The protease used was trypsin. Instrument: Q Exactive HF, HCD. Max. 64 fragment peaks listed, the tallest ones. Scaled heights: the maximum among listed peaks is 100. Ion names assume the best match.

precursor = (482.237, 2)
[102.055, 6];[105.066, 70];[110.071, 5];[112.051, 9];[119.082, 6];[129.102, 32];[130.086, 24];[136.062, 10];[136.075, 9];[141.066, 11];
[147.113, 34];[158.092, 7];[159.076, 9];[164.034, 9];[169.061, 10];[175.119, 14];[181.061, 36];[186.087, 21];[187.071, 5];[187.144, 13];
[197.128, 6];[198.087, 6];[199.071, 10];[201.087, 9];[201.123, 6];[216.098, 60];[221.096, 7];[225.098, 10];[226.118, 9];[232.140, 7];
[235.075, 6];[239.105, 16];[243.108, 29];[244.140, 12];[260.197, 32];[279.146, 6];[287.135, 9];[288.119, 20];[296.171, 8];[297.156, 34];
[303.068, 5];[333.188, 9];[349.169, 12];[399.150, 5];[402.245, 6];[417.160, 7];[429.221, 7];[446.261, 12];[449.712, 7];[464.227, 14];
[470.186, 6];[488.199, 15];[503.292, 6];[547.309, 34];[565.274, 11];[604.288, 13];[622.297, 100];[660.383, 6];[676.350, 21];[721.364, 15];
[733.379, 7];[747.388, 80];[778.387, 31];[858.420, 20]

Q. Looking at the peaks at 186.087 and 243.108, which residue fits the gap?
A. The gap equals 57.021 and corresponds to glycine (G), which has a residue mass of 57.021.

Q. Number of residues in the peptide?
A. 10 residues long.

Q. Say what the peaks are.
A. 158.092 -> a2, 169.061 -> b2-NH3, 175.119 -> y1, 186.087 -> b2, 225.098 -> b3-H2O, 232.140 -> y2, 243.108 -> b3, 333.188 -> y3, 464.227 -> y4, 565.274 -> y5, 604.288 -> y6-H2O, 622.297 -> y6, 721.364 -> y7, 778.387 -> y8

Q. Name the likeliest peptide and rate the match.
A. ANGVGTMTGR 99%

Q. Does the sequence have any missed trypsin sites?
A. There are none.